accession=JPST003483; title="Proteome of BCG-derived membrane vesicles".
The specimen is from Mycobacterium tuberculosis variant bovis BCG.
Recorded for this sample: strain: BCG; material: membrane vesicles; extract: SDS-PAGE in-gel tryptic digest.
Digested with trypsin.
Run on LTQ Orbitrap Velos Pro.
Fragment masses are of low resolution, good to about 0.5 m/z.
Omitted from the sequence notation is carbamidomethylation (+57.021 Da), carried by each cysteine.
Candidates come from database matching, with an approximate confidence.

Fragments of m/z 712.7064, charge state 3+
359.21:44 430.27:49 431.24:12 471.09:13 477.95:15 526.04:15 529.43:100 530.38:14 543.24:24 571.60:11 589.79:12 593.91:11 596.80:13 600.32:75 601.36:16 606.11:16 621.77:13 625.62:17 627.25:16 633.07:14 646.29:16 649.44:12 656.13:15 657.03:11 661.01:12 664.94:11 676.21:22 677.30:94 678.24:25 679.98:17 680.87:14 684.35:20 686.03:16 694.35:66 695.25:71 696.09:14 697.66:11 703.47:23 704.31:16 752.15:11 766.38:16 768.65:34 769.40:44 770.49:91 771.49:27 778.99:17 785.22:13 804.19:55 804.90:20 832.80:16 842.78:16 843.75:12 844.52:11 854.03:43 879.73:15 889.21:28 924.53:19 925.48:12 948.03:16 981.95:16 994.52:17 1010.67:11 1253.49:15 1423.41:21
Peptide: ESYAEN[+0.9840]ASLTDALGIAVAALR
Confidence in the match: highly likely
PTMs: deamidation on N6
Chemical formula: C92H150N24O34
Theoretical neutral mass: 2135.0746 Da
Matched intensity: 49%
Cleavages seen: 11 of 20
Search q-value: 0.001
From protein: Proteasome subunit alpha (prcA_1, A0A5R1Z469)
Species: Mycobacterium tuberculosis
Fragment ions: 529.43: y5; 770.49: y8; 600.32: y6; 695.25: b6; 804.19: b16++; 430.27: y4; 359.21: y3; 854.03: b17++; 768.65: b15++; 771.49: y8 isotope; 703.47: b14-H2O++; 778.99: y16++; 981.95: b20++; 627.25: b12++; 766.38: b7; 686.03: y14++; 601.36: y6 isotope; 1253.49: b12; 477.95: y10++; 530.38: y5 isotope; 696.09: b6 isotope; 431.24: y4 isotope